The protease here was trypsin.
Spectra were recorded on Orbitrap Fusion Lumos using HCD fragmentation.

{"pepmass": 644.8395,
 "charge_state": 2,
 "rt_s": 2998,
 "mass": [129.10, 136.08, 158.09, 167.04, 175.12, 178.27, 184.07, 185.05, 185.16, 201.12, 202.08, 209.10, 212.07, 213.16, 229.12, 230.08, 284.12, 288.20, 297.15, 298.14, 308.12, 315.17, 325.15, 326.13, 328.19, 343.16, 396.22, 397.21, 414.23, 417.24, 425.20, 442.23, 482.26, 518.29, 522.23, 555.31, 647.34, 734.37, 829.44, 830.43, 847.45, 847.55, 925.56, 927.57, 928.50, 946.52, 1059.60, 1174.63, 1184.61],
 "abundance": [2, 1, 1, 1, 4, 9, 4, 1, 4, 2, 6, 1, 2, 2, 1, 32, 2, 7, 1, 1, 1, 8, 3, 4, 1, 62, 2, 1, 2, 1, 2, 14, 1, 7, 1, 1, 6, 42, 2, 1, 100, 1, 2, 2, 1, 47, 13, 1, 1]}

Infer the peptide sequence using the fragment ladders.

Precursor m/z 644.8395, charge 2+, neutral mass 1287.664 Da.

y ions in order from the C-terminus, measured from water plus a proton (19.018):
y1 175.12: +156.10 = R
y2 288.20: +113.08 = L/I
y3 417.24: +129.04 = E
y4 518.29: +101.05 = T
y5 647.34: +129.05 = E
y6 734.37: +87.03 = S
y7 847.45: +113.08 = L/I
y8 946.52: +99.07 = V
y9 1059.60: +113.08 = L/I
y10 1174.63: +115.03 = D
From: last y ion; to: whole peptide (MH+); difference: 114.04 = N

b series, reading in from the N-terminus, initial value a proton (1.007):
b2 230.08: +229.07 = a gap that fits D + N (order open)
b3 343.16: +113.08 = L/I
b4 442.23: +99.07 = V
b5 555.31: +113.08 = L/I

Peptide matched to the spectrum: NDLVISETELR, computed mass 1287.667 Da. Note that the steps do not separate L from I.

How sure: 0.99
Assigned peaks: y1-NH3 at 158.09, y1 at 175.12, internal LV-CO at 185.16, internal IS at 201.12, a2 at 202.08, b2-H2O at 212.07, internal LV at 213.16, internal DL at 229.12, b2 at 230.08, y2 at 288.20, a3 at 315.17, b3-H2O at 325.15, b3-NH3 at 326.13, internal DLV at 328.19, b3 at 343.16, a4 at 414.23, y3 at 417.24, b4-NH3 at 425.20, b4 at 442.23, y4 at 518.29, b5 at 555.31, y5 at 647.34, y6 at 734.37, y7-H2O at 829.44, y7 at 847.45, y8-H2O at 928.50, y8 at 946.52, y9 at 1059.60, y10 at 1174.63